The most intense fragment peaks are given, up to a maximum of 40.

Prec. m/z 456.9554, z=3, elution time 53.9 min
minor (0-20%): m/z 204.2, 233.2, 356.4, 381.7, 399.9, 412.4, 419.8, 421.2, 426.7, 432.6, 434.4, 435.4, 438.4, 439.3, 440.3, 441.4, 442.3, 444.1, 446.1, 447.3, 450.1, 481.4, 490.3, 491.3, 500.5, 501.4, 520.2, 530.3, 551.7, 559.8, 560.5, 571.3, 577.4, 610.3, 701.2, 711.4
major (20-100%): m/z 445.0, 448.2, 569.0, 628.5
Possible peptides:
- ILK[+6.0201]PISTENLTK[+6.0201]	98%
PTMs: a heavy SILAC label on K3 and a heavy SILAC label on K12
Chemical formula: C49[13C]12H109N15O19
Monoisotopic mass: 1367.8427 Da
Precursor mass error: +1.2 ppm
Protein's organism: Saccharomyces cerevisiae
Ion assignments:
481.4 → y4
610.3 → y5
711.4 → y6
356.4 → y6²⁺
399.9 → y7²⁺
628.5 → y11²⁺
445.0 → b8²⁺

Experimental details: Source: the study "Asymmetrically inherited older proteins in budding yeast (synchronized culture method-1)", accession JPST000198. Organism: Saccharomyces cerevisiae. The study looks for older proteins that are asymmetrically kept by budding yeast mother cells during division. Cells were synchronized in G1 with alpha-factor mating pheromone, then grown through one cycle while newly made proteins were labelled with a stable isotope amino acid. Mother and daughter cells were then separated and analysed in three datasets, each split into fractions. Sample conditions: material: daughter cells; treatment: alpha-factor synchronization; time: one cell cycle after G1 release; fraction: fraction 23. The proteins had been digested by trypsin. These spectra were measured on LTQ Orbitrap. Expect fragment mass errors of up to 0.5 m/z.